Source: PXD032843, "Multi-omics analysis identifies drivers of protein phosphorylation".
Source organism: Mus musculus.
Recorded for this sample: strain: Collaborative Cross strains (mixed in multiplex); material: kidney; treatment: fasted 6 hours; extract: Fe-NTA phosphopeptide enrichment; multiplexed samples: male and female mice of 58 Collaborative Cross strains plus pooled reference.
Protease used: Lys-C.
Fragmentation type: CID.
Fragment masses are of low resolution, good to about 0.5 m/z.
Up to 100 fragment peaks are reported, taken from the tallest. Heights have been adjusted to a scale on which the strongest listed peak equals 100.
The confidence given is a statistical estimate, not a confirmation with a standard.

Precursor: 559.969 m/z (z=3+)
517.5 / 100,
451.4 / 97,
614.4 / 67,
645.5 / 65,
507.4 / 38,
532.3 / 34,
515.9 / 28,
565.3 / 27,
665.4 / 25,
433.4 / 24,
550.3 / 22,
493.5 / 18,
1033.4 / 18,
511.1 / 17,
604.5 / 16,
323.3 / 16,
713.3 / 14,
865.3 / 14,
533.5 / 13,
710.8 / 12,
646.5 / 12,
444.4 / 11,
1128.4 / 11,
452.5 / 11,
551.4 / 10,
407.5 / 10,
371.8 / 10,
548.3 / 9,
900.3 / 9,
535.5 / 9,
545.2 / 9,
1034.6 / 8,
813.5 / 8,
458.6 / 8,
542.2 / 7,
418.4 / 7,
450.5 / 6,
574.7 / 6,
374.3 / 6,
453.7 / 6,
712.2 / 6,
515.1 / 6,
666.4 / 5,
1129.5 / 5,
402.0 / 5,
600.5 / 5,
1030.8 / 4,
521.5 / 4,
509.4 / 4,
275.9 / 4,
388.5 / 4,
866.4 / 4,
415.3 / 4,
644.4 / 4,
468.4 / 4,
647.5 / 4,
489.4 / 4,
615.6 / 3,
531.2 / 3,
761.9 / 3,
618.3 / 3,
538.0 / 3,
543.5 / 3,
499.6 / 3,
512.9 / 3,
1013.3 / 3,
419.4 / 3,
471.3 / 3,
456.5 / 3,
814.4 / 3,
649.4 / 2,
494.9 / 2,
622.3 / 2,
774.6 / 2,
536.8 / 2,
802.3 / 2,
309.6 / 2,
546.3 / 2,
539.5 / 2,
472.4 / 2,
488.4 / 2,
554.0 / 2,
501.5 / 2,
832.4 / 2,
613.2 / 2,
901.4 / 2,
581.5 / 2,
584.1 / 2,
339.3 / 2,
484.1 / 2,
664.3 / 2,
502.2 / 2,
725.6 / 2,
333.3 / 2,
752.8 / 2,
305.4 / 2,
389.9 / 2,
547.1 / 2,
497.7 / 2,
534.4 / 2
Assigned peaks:
451.4	y1
548.3	y2
649.4	y3
865.3	y5
418.4	b1
517.5	b2
813.5	b4
407.5	b4^2+
900.3	b5
614.4	b8^2+
532.3	y7-H3PO4^2+
402.0	b5-H3PO4^2+
565.3	b8-H3PO4^2+
489.4	a2
433.4	y5^2+ or y1-H2O
419.4	b1 isotope
452.5	y1 isotope
814.4	b4 isotope
866.4	y5 isotope
901.4	b5 isotope
Candidate peptides:
1. [TMTpro]-LVES[Phospho]SETPK[TMTpro] (confidence 0.85)
2. [TMTpro]-IAES[Phospho]DIDVK[TMTpro] (confidence 0.10)
The fragments do not clearly separate these candidates.
Modifications: a TMTpro tag on the N-terminus, phosphorylation on S4 and a TMTpro tag on K9 | Elemental formula: C58[13C]14H123N12[15N]4O26P | Calculated mass: 1676.8883 Da | Bond coverage: 7 of 8 | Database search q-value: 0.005 | Source protein: Protein ELFN1 (Elfn1, Q8C8T7) | Species: Mus musculus | Measured neutral mass: 1676.885 Da | Order not fixed by the main ion series: E3-S4